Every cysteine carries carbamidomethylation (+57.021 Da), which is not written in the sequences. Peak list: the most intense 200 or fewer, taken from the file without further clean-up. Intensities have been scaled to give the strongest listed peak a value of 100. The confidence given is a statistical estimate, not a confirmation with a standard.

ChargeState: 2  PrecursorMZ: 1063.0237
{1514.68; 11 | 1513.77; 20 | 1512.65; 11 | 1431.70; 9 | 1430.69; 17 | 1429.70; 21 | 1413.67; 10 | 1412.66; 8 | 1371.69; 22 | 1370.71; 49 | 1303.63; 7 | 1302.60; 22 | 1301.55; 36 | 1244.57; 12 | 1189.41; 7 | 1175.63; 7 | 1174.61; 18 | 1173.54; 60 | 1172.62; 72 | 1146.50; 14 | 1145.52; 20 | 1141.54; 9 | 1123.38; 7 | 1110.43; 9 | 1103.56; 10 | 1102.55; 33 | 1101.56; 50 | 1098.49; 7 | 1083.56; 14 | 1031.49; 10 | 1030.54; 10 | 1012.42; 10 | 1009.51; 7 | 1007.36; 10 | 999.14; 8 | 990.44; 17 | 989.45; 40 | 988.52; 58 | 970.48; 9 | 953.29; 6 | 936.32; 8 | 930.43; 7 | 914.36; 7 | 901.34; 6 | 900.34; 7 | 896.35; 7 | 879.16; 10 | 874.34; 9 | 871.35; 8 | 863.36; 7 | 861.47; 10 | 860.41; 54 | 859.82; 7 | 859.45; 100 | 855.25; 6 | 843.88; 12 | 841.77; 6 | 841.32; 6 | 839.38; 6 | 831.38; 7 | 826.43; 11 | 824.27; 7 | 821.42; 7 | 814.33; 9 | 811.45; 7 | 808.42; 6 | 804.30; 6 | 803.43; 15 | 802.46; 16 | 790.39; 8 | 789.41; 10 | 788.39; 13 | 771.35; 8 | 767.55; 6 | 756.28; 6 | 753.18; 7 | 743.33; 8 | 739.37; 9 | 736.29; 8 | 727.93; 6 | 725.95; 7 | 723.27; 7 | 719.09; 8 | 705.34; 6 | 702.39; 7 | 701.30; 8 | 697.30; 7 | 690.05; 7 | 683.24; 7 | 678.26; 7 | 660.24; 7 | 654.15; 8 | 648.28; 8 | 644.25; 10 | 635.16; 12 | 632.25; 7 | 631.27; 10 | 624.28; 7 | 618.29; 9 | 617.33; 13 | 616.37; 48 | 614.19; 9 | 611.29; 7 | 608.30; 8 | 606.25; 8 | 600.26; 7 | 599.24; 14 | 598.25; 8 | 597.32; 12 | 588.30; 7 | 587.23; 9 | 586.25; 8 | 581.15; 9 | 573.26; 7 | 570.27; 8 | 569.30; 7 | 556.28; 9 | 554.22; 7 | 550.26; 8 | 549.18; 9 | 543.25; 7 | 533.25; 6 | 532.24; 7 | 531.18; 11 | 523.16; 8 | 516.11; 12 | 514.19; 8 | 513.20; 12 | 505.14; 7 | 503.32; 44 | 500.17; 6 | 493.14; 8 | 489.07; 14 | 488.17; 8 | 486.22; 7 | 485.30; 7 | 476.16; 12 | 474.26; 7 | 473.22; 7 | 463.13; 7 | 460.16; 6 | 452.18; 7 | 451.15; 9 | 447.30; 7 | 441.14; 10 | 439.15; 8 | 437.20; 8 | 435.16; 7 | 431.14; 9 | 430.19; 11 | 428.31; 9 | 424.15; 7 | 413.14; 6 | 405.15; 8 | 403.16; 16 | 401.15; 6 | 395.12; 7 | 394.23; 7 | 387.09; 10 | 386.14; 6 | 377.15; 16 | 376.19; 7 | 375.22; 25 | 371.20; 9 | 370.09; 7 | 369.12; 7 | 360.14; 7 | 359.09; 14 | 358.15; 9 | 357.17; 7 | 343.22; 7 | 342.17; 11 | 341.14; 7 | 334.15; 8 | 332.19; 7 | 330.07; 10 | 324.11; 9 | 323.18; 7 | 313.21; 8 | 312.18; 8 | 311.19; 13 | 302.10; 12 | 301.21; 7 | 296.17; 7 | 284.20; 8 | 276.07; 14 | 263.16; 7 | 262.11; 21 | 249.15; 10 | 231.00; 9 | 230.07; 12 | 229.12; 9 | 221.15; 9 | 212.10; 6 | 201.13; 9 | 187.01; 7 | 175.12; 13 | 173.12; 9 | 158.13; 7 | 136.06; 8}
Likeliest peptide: ATFTQM(+15.99)QEALEGWLQLSR (very high)
Molecular formula: C93H145N25O30S
Calculated mass: 2124.0310 Da
Precursor error: +0.9 ppm
Share of listed intensity explained: 36%
Source protein: Uncharacterized protein (Tery_1093, Q116W5)
Location: 1293-1310
Measured neutral mass: 2124.033 Da
Order not fixed by the main ion series: A1-T2, F3-Q5
Interpreted peaks: 175.12 y1; 262.11 y2; 375.22 y3; 503.32 y4; 616.37 y5; 802.46 y6; 859.45 y7; 988.52 y8; 1101.56 y9; 1172.62 y10; 1301.55 y11; 1429.70 y12; 173.12 b2; 549.18 b5; 824.27 b7; 953.29 b8; 158.13 y1-NH3; 357.17 y3-H2O; 358.15 y3-NH3; 485.30 y4-H2O; 970.48 y8-H2O; 1083.56 y9-H2O; 1412.66 y12-NH3; 302.10 b3-H2O; 403.16 b4-H2O; 531.18 b5-H2O; 678.26 b6-H2O; 936.32 b8-NH3; 1007.36 b9-NH3; 376.19 y3 isotope; 617.33 y5 isotope; 989.45 y8 isotope; 1102.55 y9 isotope; 1173.54 y10 isotope; 1302.60 y11 isotope; 1430.69 y12 isotope

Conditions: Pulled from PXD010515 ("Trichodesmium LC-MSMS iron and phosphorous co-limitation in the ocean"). Organism(s): Trichodesmium erythraeum IMS101. Experimental condition: strain: IMS101. Protease: trypsin. Instrument for these spectra: Orbitrap Fusion. MS2 resolution: low (0.5 m/z tolerance).